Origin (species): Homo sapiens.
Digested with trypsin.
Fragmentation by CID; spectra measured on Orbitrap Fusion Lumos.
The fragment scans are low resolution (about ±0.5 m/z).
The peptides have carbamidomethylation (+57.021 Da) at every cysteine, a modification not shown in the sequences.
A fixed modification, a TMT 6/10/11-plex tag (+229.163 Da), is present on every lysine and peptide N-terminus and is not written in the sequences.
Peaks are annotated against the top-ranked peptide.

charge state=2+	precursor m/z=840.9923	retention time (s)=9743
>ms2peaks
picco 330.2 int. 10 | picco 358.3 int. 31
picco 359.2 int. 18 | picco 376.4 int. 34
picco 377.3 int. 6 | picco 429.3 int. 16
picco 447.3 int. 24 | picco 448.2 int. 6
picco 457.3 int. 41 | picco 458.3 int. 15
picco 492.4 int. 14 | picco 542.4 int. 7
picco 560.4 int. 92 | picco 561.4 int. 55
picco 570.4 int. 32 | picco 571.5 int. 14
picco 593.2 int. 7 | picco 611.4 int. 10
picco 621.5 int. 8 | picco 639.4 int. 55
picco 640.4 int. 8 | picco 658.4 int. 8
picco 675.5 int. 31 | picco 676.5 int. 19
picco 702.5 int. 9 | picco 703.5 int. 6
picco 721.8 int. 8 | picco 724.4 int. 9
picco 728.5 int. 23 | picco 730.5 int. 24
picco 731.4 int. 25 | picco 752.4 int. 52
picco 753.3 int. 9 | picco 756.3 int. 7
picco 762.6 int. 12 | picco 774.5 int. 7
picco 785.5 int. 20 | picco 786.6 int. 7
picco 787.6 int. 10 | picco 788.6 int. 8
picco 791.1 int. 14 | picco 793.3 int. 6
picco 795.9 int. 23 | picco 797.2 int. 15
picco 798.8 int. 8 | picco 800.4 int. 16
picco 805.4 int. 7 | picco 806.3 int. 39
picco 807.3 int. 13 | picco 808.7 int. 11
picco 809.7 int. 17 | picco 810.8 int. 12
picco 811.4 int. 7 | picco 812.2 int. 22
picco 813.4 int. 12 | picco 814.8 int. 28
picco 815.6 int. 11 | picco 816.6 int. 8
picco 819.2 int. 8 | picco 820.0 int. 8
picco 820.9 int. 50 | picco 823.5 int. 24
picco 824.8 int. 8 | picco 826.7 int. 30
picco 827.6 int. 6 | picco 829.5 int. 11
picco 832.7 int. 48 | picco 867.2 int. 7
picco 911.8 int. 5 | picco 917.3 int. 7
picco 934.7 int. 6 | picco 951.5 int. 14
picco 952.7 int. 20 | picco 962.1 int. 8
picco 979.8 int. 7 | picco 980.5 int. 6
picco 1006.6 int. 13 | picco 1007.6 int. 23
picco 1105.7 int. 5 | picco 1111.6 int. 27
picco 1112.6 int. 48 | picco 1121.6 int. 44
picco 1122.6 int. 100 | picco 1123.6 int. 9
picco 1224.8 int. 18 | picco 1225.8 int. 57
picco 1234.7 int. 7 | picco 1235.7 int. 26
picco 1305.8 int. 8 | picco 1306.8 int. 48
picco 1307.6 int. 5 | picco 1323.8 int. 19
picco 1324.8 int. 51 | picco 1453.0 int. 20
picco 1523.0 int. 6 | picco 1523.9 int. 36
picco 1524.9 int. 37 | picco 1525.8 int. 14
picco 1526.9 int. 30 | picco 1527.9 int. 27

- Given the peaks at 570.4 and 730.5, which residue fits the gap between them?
  A difference of 160.1 is observed; it matches cysteine (C) with carbamidomethylation, residue mass 160.0.

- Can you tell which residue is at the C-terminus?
  The residue is lysine (K).

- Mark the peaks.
  y1 +K at 376.4, y2 +A at 447.3, y3 +L at 560.4, y4 +D at 675.5, y6 +LY at 951.5, y7 +C at 1111.6, y8 +L at 1224.8, y9 +V at 1323.8, b1 +Q at 358.3, b2 +V at 457.3, b3 +L at 570.4, b4 +C at 730.5, b6 +LY at 1006.6, b7 +D at 1121.6, b8 +L at 1234.7, y4-NH3 at 658.4, y6-NH3 at 934.7, y9-NH3 at 1306.8, a1 at 330.2, a4 at 702.5, a2 or y2-H2O at 429.3, y1 M+1 at 377.3, y2 M+1 at 448.2, b2 M+1 at 458.3, b3 M+1 at 571.5, y9-NH3 M+1 at 1307.6

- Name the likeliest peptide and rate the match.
  QVLCLYDLAK
How sure: almost certain